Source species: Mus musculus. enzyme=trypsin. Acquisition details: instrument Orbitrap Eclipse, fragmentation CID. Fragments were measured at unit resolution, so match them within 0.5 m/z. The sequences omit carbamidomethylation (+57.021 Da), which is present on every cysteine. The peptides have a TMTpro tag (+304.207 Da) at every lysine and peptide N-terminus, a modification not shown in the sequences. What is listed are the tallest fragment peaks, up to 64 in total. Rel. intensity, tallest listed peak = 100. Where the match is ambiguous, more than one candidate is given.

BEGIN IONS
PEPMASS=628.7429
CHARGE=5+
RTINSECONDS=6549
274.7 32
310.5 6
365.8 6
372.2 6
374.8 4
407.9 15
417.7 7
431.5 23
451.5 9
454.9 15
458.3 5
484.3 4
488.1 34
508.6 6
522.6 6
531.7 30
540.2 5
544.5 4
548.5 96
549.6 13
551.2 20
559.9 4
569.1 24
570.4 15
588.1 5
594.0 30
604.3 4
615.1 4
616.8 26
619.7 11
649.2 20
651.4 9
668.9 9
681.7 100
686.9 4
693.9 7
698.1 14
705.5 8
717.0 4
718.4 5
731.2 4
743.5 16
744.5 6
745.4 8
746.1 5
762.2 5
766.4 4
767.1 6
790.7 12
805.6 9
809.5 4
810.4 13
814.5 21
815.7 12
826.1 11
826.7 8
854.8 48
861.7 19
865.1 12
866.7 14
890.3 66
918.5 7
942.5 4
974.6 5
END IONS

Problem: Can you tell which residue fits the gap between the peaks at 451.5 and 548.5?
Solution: Gap 97.0: proline (P), residue mass 97.1.

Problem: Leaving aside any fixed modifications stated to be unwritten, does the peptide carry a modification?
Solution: Nope.

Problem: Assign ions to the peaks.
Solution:
451.5 y1
548.5 y2
274.7 y2²⁺
569.1 y9²⁺
681.7 y12²⁺
717.0 y13²⁺
745.4 y14²⁺
809.5 y16²⁺
651.4 b3
974.6 b6
488.1 b6²⁺
698.1 b10²⁺
790.7 b12²⁺
826.1 b13²⁺
854.8 b14²⁺
890.3 b15²⁺
549.6 y2 isotope

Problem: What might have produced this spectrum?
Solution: VCSPIISGLYQGAGAPGAGGFGAQAPK [99%]